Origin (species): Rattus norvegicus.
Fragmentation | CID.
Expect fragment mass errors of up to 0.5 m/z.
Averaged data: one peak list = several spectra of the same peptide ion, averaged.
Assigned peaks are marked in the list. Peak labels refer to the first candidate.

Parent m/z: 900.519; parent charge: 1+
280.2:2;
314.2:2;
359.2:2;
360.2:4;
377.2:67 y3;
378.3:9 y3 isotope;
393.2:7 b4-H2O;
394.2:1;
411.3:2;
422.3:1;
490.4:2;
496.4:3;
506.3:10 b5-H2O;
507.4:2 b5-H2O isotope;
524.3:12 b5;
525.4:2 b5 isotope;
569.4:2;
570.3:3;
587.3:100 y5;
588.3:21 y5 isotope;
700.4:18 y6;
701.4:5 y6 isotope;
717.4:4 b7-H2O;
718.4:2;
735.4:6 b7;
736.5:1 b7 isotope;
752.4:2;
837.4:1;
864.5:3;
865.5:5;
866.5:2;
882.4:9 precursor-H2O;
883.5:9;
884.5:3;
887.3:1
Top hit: ISLPLPNF, probability 99%
PTMs: none
Formula: C44H69N9O11
Theoretical neutral mass: 899.5117 Da
Matched intensity: 84%
Cleavages seen: 4 of 7
From protein: Vimentin (Vim, P31000)
Location: 411-418
Taxon: Rattus norvegicus
Residues whose order the peaks leave open: I1-S2, P4-L5, P6-N7